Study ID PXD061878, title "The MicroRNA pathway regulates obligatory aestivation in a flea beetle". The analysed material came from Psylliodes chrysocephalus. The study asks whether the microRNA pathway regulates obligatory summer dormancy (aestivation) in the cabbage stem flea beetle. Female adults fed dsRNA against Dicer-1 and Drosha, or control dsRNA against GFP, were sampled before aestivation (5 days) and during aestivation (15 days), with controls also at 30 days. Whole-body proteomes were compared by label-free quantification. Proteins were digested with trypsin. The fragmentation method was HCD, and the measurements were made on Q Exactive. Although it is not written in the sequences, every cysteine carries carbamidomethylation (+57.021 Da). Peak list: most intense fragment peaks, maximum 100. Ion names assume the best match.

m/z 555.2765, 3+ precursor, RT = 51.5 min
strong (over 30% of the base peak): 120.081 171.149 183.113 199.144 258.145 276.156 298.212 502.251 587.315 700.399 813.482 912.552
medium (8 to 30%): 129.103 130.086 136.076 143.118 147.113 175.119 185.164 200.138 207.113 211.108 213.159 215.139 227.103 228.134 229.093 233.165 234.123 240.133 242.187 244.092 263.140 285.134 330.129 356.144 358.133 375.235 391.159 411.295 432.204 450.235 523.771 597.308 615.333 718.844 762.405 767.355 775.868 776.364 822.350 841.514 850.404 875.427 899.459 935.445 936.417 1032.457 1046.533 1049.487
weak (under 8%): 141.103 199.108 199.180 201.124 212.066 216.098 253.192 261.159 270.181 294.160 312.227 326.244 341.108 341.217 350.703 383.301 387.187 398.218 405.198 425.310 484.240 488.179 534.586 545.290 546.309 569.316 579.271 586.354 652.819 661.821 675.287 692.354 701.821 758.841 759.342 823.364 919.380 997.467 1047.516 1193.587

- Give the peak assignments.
  147.113 [y1], 276.156 [y2], 405.198 [y3], 502.251 [y4], 615.333 [y5], 762.405 [y6], 899.459 [y7], 450.235 [y7(2+)], 1046.533 [y8], 523.771 [y8(2+)], 1193.587 [y9], 597.308 [y9(2+)], 661.821 [y10(2+)], 718.844 [y11(2+)], 775.868 [y12(2+)], 228.134 [b2], 1049.487 [b8], 129.103 [y1-H2O], 130.086 [y1-NH3], 258.145 [y2-H2O], 387.187 [y3-H2O], 484.240 [y4-H2O], 652.819 [y10-H2O(2+)], 767.355 [y12-NH3(2+)], 211.108 [b2-NH3], 1032.457 [b8-NH3], 200.138 [a2], 356.144 [internal-PEE], 358.133 [internal-NNE], 391.159 [internal-NEF], 398.218 [internal-HFI], 432.204 [internal-FFH], 545.290 [internal-FHFI], 579.271 [internal-FFHF], 120.081 [imm F], 776.364 [y12(2+) iso1]

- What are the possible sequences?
  LNNEFFHFIPEEK
Est. probability: 99%

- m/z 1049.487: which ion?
  Assignment for m/z 1049.487: b8, i.e. the first 8 residues (LNNEFFHF), charge 1+.

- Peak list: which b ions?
  b2 and b8.

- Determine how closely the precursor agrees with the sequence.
  From the calculated m/z, 555.2753, an error of +2.1 ppm follows.